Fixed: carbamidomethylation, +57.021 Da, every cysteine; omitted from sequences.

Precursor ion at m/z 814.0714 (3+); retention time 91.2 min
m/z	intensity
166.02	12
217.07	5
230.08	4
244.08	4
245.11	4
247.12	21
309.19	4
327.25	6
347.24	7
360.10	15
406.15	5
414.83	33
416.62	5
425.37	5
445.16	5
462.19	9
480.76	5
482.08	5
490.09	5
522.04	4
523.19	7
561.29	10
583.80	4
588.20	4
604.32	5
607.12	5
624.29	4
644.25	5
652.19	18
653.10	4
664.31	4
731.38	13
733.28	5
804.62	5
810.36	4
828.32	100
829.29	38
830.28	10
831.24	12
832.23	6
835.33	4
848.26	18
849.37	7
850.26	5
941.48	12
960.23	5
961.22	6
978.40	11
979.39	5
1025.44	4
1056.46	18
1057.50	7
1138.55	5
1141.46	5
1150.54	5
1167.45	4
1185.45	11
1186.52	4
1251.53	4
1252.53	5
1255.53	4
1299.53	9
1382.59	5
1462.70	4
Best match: VM(+15.99)IYEPTQYNEDIPGIVDSLK (prob. 0.99)
Modifications: oxidation on M2 | Formula: C109H170N24O37S | Calculated mass: 2439.1879 Da | Bond coverage: 14 of 20 | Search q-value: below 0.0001 | Organism: Filifactor alocis | Order taken from the database: V1-M2, P6-Q8, G15-I16, S19-K21
Peak annotations: 247.12 -> b2, 347.24 -> y3, 360.10 -> b3, 414.83 -> y8++, 445.16 -> y4-NH3, 462.19 -> y4, 523.19 -> b4, 561.29 -> y5, 652.19 -> b5, 653.10 -> b5 M+1, 731.38 -> y7, 810.36 -> y8-H2O, 828.32 -> y8, 829.29 -> y8 M+1, 941.48 -> y9, 978.40 -> b8, 979.39 -> b8 M+1, 1056.46 -> y10, 1057.50 -> y10 M+1, 1138.55 -> b20-H2O++, 1141.46 -> b9, 1185.45 -> y11, 1186.52 -> y11 M+1, 1255.53 -> b10, 1299.53 -> y12, 1462.70 -> y13

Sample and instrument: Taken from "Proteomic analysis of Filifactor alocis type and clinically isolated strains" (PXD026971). The material is from Filifactor alocis. Experimental condition: material: cells; medium: fastidious anaerobe agar; time: 3 days; extract: tryptic digest (PreOmics iST). Proteolytic enzyme: trypsin. For these measurements the instrument was Orbitrap Fusion and fragmentation was done by HCD. The fragment scans are low resolution (about ±0.5 m/z).